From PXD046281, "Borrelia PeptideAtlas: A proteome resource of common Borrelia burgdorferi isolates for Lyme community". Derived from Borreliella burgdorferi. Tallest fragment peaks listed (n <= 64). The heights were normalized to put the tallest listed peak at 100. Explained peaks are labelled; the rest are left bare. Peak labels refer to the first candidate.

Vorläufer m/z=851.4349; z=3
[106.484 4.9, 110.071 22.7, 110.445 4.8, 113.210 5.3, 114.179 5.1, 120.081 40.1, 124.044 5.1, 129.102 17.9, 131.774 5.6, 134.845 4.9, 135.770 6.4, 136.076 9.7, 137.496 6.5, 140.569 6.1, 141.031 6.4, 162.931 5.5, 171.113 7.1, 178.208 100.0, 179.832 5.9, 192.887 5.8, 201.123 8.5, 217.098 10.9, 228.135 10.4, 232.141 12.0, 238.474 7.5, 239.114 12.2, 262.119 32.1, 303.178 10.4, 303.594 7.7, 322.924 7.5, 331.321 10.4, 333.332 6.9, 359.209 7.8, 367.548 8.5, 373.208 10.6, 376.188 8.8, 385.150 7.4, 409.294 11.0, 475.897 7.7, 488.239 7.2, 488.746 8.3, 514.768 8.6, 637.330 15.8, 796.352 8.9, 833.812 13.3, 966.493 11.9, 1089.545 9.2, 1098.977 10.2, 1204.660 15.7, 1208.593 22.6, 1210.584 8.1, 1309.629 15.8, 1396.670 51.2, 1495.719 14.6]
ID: not identified